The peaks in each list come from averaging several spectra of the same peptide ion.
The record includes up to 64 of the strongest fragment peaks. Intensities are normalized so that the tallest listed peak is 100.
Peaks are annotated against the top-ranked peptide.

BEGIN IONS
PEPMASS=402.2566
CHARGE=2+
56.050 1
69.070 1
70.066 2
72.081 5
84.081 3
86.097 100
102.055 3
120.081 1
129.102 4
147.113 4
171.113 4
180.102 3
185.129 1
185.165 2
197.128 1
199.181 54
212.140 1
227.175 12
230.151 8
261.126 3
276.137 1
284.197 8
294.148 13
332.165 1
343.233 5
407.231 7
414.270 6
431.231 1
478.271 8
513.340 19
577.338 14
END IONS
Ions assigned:
mz,ion
86.097,Imm-L/I
199.181,a2
513.340,y5-CH4SO
577.338,y5
294.148,y2
227.175,b2
284.197,int IVA
230.151,y2-CH4SO
478.271,y4
407.231,y3
414.270,y4-CH4SO
72.081,Imm-V
343.233,y3-CH4SO
129.102,y1-H2O
147.113,y1
171.113,int VA
261.126,int IM(ox)
84.081,Imm-K-NH3
276.137,y2-H2O
332.165,int AIM(ox)
185.129,int AI
431.231,int VAIM(ox)
Potential peptides:
* IIVAIM(ox)K, 99%
Modifications: oxidation on M6
Backbone bonds with an ion: 5 of 6
Protein: Olfactory receptor 1M1 (Or1m1, Q8VFM9)
Residues: 221-227
Protein's organism: Mus musculus

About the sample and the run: Sampled organism(s): Mus musculus. Precursors were fragmented using HCD.